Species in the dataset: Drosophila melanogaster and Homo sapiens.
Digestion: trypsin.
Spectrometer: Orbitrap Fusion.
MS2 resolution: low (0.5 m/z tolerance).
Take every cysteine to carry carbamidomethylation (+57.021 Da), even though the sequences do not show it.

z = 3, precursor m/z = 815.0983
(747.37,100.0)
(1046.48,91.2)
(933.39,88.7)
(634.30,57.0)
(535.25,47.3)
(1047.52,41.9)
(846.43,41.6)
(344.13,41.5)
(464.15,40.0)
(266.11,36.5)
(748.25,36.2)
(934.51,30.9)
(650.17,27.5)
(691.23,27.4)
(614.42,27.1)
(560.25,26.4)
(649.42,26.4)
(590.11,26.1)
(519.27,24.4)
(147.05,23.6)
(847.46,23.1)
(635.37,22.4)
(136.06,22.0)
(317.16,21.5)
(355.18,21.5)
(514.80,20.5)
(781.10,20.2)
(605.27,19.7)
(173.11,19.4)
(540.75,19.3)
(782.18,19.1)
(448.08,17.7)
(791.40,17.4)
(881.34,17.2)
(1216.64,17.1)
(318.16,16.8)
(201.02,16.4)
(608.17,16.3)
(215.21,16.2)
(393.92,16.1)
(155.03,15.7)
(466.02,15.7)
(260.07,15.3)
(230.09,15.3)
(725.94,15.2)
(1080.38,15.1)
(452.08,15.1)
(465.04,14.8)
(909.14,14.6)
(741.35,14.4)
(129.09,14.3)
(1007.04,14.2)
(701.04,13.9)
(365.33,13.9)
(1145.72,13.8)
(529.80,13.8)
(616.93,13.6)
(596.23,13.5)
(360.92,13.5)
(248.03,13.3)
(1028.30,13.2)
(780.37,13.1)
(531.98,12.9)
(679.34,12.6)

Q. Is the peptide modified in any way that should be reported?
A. Yes, it has oxidation on M11.

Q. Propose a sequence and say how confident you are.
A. LDDYTTATQAM[Oxidation]AVLSVLVAFGLK
Match probability: 0.99

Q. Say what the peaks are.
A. 147.05 = y1, 260.07 = y2, 317.16 = y3, 464.15 = y4, 535.25 = y5, 634.30 = y6, 747.37 = y7, 846.43 = y8, 933.39 = y9, 1046.48 = y10, 1145.72 = y11, 1216.64 = y12, 344.13 = b3, 608.17 = b5, 780.37 = b7, 881.34 = b8, 1080.38 = b10, 614.42 = b11^2+, 650.17 = b12^2+, 590.11 = b5-H2O, 691.23 = b6-H2O, 605.27 = b11-H2O^2+, 201.02 = a2, 136.06 = immonium Y, 465.04 = y4 M+1, 635.37 = y6 M+1, 748.25 = y7 M+1, 847.46 = y8 M+1, 934.51 = y9 M+1, 1047.52 = y10 M+1

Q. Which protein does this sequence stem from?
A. Integrator complex subunit 7 (defl, Q9VT41, Drosophila melanogaster), residues 349 to 371.

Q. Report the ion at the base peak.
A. m/z 747.37 is identified as y7, representing the last 7 residues (LVAFGLK), charge 1+.

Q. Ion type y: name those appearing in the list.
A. y1, y2, y3, y4, y5, y6, y7, y8, y9, y10, y11 and y12.

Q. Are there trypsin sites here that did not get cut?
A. None.